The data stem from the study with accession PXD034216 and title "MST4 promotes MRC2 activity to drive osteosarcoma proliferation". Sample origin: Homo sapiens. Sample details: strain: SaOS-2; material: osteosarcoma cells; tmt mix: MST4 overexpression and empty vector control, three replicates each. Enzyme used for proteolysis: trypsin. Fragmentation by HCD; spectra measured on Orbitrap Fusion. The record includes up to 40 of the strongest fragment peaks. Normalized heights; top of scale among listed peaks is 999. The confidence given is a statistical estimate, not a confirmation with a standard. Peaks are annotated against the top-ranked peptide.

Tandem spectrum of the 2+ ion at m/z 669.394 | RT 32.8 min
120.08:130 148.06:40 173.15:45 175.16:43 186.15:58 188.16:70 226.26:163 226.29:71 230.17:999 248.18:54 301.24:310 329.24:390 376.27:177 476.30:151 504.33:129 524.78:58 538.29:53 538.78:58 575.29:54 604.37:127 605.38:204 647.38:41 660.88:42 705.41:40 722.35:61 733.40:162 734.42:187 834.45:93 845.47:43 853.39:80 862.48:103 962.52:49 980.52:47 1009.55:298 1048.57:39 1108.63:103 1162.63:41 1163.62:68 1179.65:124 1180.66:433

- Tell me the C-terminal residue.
  K, lysine.

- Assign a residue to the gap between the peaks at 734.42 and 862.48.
  The gap is 128.06, which matches glutamine (Q), residue mass 128.06.

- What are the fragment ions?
  y1 376.27; y2 504.33; y3 605.38; y4 734.42; y5 862.48; y6 1009.55; b1 329.24; b2 476.30; b3 604.37; b4 733.40; b5 834.45; b6 962.52; y5-NH3 845.47; a1 301.24; a4 705.41; p-NH3^2 660.88; Imm-F 120.08; cleaved tag 230.17

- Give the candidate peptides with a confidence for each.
  (tmt)-VFQETQK(tmt)
Reliability: very high, 99%

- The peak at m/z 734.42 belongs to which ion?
  What appears at m/z 734.42 is y4, namely the last 4 residues (ETQK), charge 1+.